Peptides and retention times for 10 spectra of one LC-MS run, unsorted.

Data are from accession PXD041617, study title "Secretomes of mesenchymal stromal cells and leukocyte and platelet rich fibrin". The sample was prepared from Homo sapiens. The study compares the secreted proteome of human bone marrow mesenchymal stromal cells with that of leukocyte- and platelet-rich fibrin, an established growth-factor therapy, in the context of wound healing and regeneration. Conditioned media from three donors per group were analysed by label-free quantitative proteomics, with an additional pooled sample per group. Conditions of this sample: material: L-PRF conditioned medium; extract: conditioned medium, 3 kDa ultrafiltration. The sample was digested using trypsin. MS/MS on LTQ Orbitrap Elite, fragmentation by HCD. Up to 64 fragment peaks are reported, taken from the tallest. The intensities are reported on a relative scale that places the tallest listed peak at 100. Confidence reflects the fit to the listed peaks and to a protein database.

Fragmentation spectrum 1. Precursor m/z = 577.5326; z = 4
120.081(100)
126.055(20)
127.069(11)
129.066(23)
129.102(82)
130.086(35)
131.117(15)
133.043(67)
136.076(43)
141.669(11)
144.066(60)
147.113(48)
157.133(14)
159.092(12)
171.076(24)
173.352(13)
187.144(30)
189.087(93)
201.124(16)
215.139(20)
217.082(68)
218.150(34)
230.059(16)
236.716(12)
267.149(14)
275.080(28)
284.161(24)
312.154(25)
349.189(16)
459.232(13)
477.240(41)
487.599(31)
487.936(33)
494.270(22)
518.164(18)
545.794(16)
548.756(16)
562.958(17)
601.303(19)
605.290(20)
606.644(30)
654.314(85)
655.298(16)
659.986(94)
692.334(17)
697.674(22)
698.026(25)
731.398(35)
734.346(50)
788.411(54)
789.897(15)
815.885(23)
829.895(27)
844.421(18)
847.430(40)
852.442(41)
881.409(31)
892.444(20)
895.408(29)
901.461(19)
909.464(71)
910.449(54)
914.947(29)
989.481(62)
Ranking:
- DTIC(+57.02)NQDERISKLEQQMAK	99%
Peak identities: {"y1+": 147.113, "y2+": 218.150, "y3+": 349.189, "y6+": 734.346, "y7+": 847.430, "y12+++": 487.599, "y13++": 788.411, "y14++": 852.442, "y15++": 909.464, "y15+++": 606.644, "y16++": 989.481, "y16+++": 659.986, "y17+++": 697.674, "b2+": 217.082, "y1-H2O+": 129.102, "y1-NH3+": 130.086, "y2-NH3+": 201.124, "b3-H2O+": 312.154, "a2+": 189.087, "int(TI-CO)": 187.144, "int(TI)": 215.139, "int(C(+57.02)N)": 275.080, "int(C(+57.02)NQD)": 518.164, "imm. C(cam)": 133.043, "y12+++ 13C": 487.936}
Retention time: 60.3 min

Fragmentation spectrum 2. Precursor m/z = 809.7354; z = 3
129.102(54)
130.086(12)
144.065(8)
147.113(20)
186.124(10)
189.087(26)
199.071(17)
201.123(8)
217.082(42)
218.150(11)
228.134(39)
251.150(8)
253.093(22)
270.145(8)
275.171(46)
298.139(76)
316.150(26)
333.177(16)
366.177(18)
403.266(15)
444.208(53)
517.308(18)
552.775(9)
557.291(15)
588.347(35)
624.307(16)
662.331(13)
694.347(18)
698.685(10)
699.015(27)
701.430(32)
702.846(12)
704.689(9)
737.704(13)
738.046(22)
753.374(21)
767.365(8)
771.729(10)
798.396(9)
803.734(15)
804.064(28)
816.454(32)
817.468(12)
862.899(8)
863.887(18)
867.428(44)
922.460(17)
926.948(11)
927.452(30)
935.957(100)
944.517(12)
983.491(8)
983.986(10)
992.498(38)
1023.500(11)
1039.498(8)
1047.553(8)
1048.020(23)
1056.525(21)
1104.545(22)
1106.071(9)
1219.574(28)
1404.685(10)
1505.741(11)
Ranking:
- DTVQIHDITGKDC(+57.02)QDIANKGAK	99%
Peak identities: {"y1+": 147.113, "y2+": 218.150, "y3+": 275.171, "y4+": 403.266, "y5+": 517.308, "y6+": 588.347, "y7+": 701.430, "y8+": 816.454, "y9+": 944.517, "y10+": 1104.545, "y10++": 552.775, "y11+": 1219.574, "y13+": 1404.685, "y13++": 702.846, "y14+": 1505.741, "y14++": 753.374, "y16++": 867.428, "y17++": 935.957, "y18++": 992.498, "y19++": 1056.525, "y19+++": 704.689, "y20++": 1106.071, "b2+": 217.082, "b3+": 316.150, "b4+": 444.208, "b5+": 557.291, "b6+": 694.347, "b8+": 922.460, "b9+": 1023.500, "b12++": 662.331, "b15++": 863.887, "y1-H2O+": 129.102, "y1-NH3+": 130.086, "y2-NH3+": 201.123, "y17-H2O++": 926.948, "y17-NH3++": 927.452, "y18-H2O++": 983.491, "y18-NH3++": 983.986, "y19-NH3++": 1048.020, "b2-H2O+": 199.071, "b3-H2O+": 298.139, "a2+": 189.087, "parent-H2O+++": 803.734, "parent-NH3+++": 804.064, "int(GK)": 186.124, "int(VQ)": 228.134, "int(IH)": 251.150, "int(HD)": 253.093, "int(IHD)": 366.177}
Retention time: 32.5 min

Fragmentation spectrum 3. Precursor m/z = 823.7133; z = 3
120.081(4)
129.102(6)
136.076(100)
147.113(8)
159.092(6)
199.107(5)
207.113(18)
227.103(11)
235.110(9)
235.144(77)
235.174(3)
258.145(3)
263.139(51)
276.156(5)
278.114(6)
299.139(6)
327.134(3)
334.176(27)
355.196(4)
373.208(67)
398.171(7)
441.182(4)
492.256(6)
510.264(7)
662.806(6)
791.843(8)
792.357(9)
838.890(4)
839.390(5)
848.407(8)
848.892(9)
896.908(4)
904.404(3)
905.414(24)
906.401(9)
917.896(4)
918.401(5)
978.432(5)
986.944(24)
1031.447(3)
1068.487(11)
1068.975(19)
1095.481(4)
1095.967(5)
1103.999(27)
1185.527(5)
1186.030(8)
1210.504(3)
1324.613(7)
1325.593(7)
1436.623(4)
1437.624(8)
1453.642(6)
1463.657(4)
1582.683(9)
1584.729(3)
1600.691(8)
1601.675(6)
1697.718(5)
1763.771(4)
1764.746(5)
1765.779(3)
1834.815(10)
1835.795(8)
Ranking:
- VYAYYNLEESC(+57.02)TRFYHPEK	99%
Peak identities: {"y1+": 147.113, "y2+": 276.156, "y3+": 373.208, "y4+": 510.264, "y10+": 1324.613, "y10++": 662.806, "y11+": 1453.642, "y12+": 1582.683, "y12++": 791.843, "y13++": 848.407, "y14++": 905.414, "y15++": 986.944, "y16++": 1068.487, "y17++": 1103.999, "y18++": 1185.527, "b2+": 263.139, "b3+": 334.176, "y1-H2O+": 129.102, "y2-H2O+": 258.145, "y3-H2O+": 355.196, "y4-H2O+": 492.256, "y11-NH3+": 1436.623, "y13-H2O++": 839.390, "y14-NH3++": 896.908, "y15-NH3++": 978.432, "y17-NH3++": 1095.481, "a2+": 235.144, "int(PE-CO)": 199.107, "int(YA-CO)": 207.113, "int(PE)": 227.103, "int(YA)": 235.110, "int(YN)": 278.114, "int(YY-CO)": 299.139, "int(YY)": 327.134, "int(YAY)": 398.171, "imm. F": 120.081, "imm. Y": 136.076, "y18++ 13C": 1186.030}
Retention time: 67.0 min

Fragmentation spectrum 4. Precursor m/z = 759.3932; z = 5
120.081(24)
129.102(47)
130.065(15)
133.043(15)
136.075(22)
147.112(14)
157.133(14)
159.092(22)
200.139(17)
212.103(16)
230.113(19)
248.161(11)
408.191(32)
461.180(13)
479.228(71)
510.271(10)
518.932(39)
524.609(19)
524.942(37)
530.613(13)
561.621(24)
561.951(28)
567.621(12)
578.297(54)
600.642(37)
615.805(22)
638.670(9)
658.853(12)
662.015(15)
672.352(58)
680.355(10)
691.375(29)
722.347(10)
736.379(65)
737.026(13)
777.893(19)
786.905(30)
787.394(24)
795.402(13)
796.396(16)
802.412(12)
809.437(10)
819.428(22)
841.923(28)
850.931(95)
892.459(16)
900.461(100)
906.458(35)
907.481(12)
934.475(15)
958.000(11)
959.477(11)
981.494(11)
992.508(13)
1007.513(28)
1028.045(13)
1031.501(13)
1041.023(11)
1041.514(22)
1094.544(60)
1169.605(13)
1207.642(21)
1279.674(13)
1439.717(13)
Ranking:
- AKSVAQRTEDSGLQTQVIAAATQC(+57.02)ALSTSQLVAC(+57.02)TK	99%
Peak identities: {"y1+": 147.112, "y2+": 248.161, "y3+": 408.191, "y4+": 479.228, "y5+": 578.297, "y6+": 691.375, "y7+": 819.428, "y8+": 906.458, "y9+": 1007.513, "y10+": 1094.544, "y11+": 1207.642, "y33+++": 1169.605, "b2+": 200.139, "b12++": 615.805, "b13++": 672.352, "b14++": 736.379, "b15++": 786.905, "b15+++": 524.942, "b16++": 850.931, "b16+++": 567.621, "b17++": 900.461, "b17+++": 600.642, "b19++": 992.508, "b19+++": 662.015, "b20++": 1028.045, "y1-H2O+": 129.102, "y7-NH3+": 802.412, "b15-H2O++": 777.893, "b16-H2O++": 841.923, "int(QT-H2O)": 212.103, "int(QT)": 230.113, "int(ATQC(+57.02))": 461.180, "imm. C(cam)": 133.043}
Retention time: 116.8 min

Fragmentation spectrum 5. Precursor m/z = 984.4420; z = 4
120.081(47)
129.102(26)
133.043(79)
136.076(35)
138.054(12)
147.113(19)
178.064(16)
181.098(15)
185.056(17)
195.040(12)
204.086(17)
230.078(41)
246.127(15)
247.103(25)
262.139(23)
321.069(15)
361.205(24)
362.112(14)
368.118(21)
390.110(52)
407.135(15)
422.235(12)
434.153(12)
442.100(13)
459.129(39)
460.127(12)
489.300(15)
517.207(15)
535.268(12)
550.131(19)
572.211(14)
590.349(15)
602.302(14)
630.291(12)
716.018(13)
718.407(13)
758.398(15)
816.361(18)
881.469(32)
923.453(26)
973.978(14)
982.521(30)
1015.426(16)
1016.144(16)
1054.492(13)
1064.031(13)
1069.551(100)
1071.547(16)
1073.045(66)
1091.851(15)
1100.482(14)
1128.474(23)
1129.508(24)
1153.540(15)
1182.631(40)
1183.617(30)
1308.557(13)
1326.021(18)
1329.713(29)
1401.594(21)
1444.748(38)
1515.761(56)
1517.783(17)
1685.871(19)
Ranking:
- DNC(+57.02)C(+57.02)ILDERFGSYC(+57.02)PTTC(+57.02)GIADFLSTYQTKVDK	99%
Peak identities: {"y1+": 147.113, "y2+": 262.139, "y3+": 361.205, "y4+": 489.300, "y5+": 590.349, "y6+": 718.407, "y7+": 881.469, "y8+": 982.521, "y9+": 1069.551, "y10+": 1182.631, "y11+": 1329.713, "y12+": 1444.748, "y13+": 1515.761, "y13++": 758.398, "y15+": 1685.871, "y16++": 923.453, "y17++": 973.978, "y19++": 1073.045, "b2+": 230.078, "b3+": 390.110, "b4+": 550.131, "y1-H2O+": 129.102, "y19-H2O++": 1064.031, "a3+": 362.112, "int(C(+57.02)C(+57.02))": 321.069, "int(C(+57.02)C(+57.02)I)": 434.153, "int(PTTC(+57.02)G)": 517.207, "int(PTTC(+57.02)GI)": 630.291, "imm. F": 120.081, "imm. C(cam)": 133.043, "imm. Y": 136.076}
Retention time: 137.9 min

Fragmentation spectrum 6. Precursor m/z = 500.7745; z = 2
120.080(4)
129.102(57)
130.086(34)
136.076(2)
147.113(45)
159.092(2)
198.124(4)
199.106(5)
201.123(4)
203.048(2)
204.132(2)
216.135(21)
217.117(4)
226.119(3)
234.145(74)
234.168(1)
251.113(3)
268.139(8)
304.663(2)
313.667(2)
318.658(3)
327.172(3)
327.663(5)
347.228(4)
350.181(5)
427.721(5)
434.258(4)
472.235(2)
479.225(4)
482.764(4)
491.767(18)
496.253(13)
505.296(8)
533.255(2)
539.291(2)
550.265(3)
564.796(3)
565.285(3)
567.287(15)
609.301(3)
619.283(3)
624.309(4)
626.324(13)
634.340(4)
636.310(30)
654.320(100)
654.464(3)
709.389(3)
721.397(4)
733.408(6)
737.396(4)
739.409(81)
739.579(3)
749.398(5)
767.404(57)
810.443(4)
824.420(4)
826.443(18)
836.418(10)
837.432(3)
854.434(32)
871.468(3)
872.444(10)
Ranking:
- (-17.03)-QRVEASISK	99%
Peak identities: {"y1+": 147.113, "y2+": 234.145, "y3+": 347.228, "y4+": 434.258, "y5+": 505.296, "y6+": 634.340, "y7+": 733.408, "b2+": 268.139, "b4+": 496.253, "b5+": 567.287, "b6+": 654.320, "b6++": 327.663, "b7+": 767.404, "b8+": 854.434, "b8++": 427.721, "y1-H2O+": 129.102, "y1-NH3+": 130.086, "y2-H2O+": 216.135, "y2-NH3+": 217.117, "b2-NH3+": 251.113, "b3-NH3+": 350.181, "b4-NH3+": 479.225, "b5-NH3+": 550.265, "b6-H2O+": 636.310, "b6-H2O++": 318.658, "b7-H2O+": 749.398, "b8-H2O+": 836.418, "a5+": 539.291, "a6+": 626.324, "a7+": 739.409, "a8+": 826.443, "parent-H2O++": 491.767, "int(SI)": 201.123}
Retention time: 26.7 min

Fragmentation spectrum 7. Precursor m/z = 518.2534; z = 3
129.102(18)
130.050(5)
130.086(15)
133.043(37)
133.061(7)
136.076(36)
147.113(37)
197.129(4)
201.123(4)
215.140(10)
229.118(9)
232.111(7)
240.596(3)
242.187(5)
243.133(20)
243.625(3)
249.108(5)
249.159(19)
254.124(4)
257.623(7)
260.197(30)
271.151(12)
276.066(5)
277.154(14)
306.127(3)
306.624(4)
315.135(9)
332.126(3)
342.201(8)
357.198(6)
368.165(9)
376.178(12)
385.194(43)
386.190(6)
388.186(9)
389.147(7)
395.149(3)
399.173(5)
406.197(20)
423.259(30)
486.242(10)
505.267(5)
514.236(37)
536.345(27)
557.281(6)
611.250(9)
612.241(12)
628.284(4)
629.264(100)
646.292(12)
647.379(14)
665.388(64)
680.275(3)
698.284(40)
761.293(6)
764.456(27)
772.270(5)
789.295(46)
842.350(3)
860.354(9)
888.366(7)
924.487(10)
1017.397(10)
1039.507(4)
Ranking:
- RNNEDC(+57.02)VEIYIK	99%
Peak identities: {"y1+": 147.113, "y2+": 260.197, "y3+": 423.259, "y4+": 536.345, "y5+": 665.388, "y6+": 764.456, "y7+": 924.487, "y8+": 1039.507, "b2+": 271.151, "b3+": 385.194, "b4+": 514.236, "b4++": 257.623, "b5+": 629.264, "b5++": 315.135, "b6+": 789.295, "b6++": 395.149, "b7+": 888.366, "b8+": 1017.397, "y1-H2O+": 129.102, "y1-NH3+": 130.086, "y2-H2O+": 242.187, "y5-H2O+": 647.379, "b2-NH3+": 254.124, "b3-NH3+": 368.165, "b4-NH3++": 249.108, "b5-H2O+": 611.250, "b5-NH3+": 612.241, "b5-H2O++": 306.127, "b5-NH3++": 306.624, "b6-NH3+": 772.270, "a3+": 357.198, "a4+": 486.242, "int(VE-CO)": 201.123, "int(EI-CO)": 215.140, "int(VE)": 229.118, "int(EI)": 243.133, "int(IY-CO)": 249.159, "int(DC(+57.02))": 276.066, "int(IY)": 277.154, "int(VEI)": 342.201, "int(EIY-H2O)": 388.186, "int(C(+57.02)VE)": 389.147, "int(EIY)": 406.197, "int(VEIY)": 505.267, "imm. C(cam)": 133.043, "imm. Y": 136.076}
Retention time: 42.4 min

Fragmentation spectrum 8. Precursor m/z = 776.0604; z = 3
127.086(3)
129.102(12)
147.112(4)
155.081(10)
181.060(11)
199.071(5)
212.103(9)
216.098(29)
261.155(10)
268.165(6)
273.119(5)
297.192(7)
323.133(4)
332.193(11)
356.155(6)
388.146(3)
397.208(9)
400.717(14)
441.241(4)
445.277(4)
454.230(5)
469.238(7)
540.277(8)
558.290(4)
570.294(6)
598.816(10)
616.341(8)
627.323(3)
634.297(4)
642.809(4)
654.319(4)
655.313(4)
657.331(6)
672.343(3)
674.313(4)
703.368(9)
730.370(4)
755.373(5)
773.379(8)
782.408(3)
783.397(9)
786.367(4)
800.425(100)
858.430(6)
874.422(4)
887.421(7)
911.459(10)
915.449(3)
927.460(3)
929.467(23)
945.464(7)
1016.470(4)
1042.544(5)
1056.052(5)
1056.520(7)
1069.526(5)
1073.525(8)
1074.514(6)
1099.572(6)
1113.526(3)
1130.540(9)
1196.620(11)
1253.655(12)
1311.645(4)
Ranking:
- SQGDASKVTAQGPGLEPSGNIANK	99%
Peak identities: {"y1+": 147.112, "y2+": 261.155, "y3+": 332.193, "y4+": 445.277, "y6+": 616.341, "y7+": 703.368, "y8+": 800.425, "y8++": 400.717, "y9+": 929.467, "y10+": 1042.544, "y11+": 1099.572, "y12+": 1196.620, "y12++": 598.816, "y13+": 1253.655, "y13++": 627.323, "y22++": 1056.052, "b2+": 216.098, "b3+": 273.119, "b4+": 388.146, "b7+": 674.313, "b8+": 773.379, "b9+": 874.422, "b10+": 945.464, "b11+": 1073.525, "b12+": 1130.540, "b14++": 642.809, "y1-H2O+": 129.102, "y8-H2O+": 782.408, "y8-NH3+": 783.397, "y9-H2O+": 911.459, "b2-NH3+": 199.071, "b8-H2O+": 755.373, "b10-H2O+": 927.460, "b12-NH3+": 1113.526, "b14-NH3++": 634.297, "int(GP-CO)": 127.086, "int(GP)": 155.081, "int(GPG)": 212.103, "int(PGL)": 268.165, "int(PSGN)": 356.155, "int(PGLE)": 397.208, "int(PSGNI)": 469.238, "int(PSGNIA)": 540.277}
Retention time: 37.0 min

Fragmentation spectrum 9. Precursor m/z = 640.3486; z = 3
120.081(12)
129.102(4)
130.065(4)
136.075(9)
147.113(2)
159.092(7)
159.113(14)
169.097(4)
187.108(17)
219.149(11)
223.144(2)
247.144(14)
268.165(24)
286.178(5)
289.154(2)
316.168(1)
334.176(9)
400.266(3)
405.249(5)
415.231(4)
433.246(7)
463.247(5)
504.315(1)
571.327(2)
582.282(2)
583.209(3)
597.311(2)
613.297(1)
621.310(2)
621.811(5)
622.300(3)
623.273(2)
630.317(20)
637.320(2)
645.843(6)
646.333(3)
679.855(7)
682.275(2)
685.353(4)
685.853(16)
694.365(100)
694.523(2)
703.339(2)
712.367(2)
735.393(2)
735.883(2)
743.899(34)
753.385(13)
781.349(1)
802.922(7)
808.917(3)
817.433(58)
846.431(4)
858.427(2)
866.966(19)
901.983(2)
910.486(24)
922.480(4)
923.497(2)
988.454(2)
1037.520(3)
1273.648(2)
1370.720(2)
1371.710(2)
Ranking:
- VSVFVPPRDGFFGNPRK	99%
Peak identities: {"y1+": 147.113, "y3+": 400.266, "y5+": 571.327, "y8+": 922.480, "y9+": 1037.520, "y10++": 597.311, "y11++": 645.843, "y12++": 694.365, "y13++": 743.899, "y14++": 817.433, "y15++": 866.966, "y16++": 910.486, "b2+": 187.108, "b3+": 286.178, "b4+": 433.246, "b15++": 808.917, "y1-H2O+": 129.102, "y11-NH3+": 1273.648, "y11-NH3++": 637.320, "y12-H2O++": 685.353, "y12-NH3++": 685.853, "y13-NH3++": 735.393, "y16-NH3++": 901.983, "b2-H2O+": 169.097, "b3-H2O+": 268.165, "b4-H2O+": 415.231, "a2+": 159.113, "a4+": 405.249, "int(VF-CO)": 219.149, "int(VF)": 247.144, "int(SVF-H2O)": 316.168, "int(SVF)": 334.176, "imm. F": 120.081}
Retention time: 68.8 min

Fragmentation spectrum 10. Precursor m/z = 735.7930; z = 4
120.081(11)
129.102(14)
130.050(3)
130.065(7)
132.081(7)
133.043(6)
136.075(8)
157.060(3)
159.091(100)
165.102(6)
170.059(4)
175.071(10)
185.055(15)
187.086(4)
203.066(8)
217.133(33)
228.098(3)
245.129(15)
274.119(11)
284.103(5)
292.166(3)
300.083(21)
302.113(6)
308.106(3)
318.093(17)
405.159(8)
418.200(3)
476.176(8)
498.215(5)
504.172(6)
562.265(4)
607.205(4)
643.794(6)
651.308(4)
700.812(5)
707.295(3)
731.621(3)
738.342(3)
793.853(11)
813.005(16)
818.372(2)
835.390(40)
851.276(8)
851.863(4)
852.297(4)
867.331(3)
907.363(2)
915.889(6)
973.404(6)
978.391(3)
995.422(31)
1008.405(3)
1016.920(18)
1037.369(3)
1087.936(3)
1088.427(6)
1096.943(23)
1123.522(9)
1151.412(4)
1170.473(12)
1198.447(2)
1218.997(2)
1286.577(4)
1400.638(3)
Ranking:
- DSDWPFC(+57.02)SDEDWNYKC(+57.02)PSGC(+57.02)RMK	99%
Peak identities: {"y5+": 651.308, "y6+": 738.342, "y7+": 835.390, "y7++": 418.200, "y8+": 995.422, "y8++": 498.215, "y9+": 1123.522, "y9++": 562.265, "y10+": 1286.577, "y10++": 643.794, "y11+": 1400.638, "y11++": 700.812, "y12++": 793.853, "y14++": 915.889, "y15++": 973.404, "y16++": 1016.920, "y17++": 1096.943, "y17+++": 731.621, "y18++": 1170.473, "y19++": 1218.997, "y19+++": 813.005, "b2+": 203.066, "b3+": 318.093, "b4+": 504.172, "y1-H2O+": 129.102, "y7-NH3+": 818.372, "y8-NH3+": 978.391, "y16-NH3++": 1008.405, "y17-H2O++": 1087.936, "y17-NH3++": 1088.427, "b2-H2O+": 185.055, "b3-H2O+": 300.083, "a2+": 175.071, "a4+": 476.176, "int(PF-CO)": 217.133, "int(PF)": 245.129, "int(DW-CO)": 274.119, "int(YK)": 292.166, "int(DW)": 302.113, "int(FC(+57.02))": 308.106, "int(PFC(+57.02))": 405.159, "imm. F": 120.081, "imm. C(cam)": 133.043, "imm. Y": 136.075, "imm. W": 159.091}
Retention time: 86.2 min